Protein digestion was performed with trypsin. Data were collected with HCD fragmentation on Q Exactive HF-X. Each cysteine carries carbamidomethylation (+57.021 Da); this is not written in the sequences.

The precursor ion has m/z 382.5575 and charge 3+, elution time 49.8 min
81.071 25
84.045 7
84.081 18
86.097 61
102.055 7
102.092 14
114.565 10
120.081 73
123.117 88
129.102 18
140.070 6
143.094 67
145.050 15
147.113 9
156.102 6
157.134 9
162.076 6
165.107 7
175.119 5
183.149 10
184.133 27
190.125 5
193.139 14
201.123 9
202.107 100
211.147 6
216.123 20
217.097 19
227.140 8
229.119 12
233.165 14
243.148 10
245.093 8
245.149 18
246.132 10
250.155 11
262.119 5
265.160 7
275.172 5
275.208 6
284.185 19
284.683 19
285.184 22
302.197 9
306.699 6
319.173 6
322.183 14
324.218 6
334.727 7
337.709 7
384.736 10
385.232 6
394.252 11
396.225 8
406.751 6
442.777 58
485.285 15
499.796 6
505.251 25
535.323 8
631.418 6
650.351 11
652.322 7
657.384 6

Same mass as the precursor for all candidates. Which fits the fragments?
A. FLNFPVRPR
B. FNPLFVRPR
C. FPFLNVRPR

Best fit: B
Matched b and y ions: 2 for A, 6 for B and 2 for C.

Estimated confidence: 99%
Ion assignments: immonium L/I at 86.10, immonium F at 120.08, y1 at 175.12, b2-NH3 at 245.09, b2 at 262.12, y5++ at 337.71, y6++ at 394.25, y7++ at 442.78, y8++ at 499.80, y5-NH3 at 657.38